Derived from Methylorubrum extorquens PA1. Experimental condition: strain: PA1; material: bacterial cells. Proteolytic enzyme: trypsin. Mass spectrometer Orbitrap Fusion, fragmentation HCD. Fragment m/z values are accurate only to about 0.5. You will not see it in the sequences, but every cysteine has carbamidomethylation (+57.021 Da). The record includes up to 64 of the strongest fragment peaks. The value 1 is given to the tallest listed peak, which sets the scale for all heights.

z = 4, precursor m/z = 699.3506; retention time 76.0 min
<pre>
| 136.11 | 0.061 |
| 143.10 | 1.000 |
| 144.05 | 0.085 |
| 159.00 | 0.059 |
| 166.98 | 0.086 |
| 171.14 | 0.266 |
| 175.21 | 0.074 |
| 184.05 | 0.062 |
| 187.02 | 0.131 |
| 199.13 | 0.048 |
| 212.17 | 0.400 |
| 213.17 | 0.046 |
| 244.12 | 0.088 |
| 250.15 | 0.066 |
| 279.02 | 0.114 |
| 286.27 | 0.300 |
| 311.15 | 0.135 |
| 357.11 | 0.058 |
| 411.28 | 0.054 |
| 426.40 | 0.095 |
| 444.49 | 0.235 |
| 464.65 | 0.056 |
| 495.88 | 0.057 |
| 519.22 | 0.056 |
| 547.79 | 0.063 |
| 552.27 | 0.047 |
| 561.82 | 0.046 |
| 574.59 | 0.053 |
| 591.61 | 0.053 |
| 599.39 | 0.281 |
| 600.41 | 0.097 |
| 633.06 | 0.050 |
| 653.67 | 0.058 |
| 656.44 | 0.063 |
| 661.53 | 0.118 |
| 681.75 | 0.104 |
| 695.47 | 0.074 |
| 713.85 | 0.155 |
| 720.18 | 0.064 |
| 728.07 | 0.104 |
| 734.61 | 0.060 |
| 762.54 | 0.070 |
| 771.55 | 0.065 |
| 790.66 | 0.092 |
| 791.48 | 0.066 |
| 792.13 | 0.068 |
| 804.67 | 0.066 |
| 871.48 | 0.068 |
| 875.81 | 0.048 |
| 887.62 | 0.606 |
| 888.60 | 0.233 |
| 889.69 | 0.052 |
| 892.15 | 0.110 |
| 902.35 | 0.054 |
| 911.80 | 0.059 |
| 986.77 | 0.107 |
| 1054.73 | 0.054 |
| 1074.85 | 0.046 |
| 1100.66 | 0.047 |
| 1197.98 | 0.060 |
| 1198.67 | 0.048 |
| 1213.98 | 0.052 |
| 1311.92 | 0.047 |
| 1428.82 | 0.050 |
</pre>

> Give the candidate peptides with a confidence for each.
GIDVDGVTHVVNYDLPNVPESYVHR - 0.99

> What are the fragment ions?
y1 +R = 175.21, y3 +VH = 411.28, y4 +Y = 574.59, y5 +S = 661.53, y7 +PE = 887.62, y7^2+ = 444.49, y8 +V = 986.77, y9 +N = 1100.66, y10^2+ +P = 599.39, b2 +GI = 171.14, b3 +D = 286.27, b7 = 656.44, b11-H2O = 1074.85, a2 = 143.10, y12^2+ or y18^3+ = 713.85, y6 or b15-H2O^2+ = 790.66, immonium Y = 136.11, y7 13C = 888.60

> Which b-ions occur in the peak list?
b2, b3 and b7.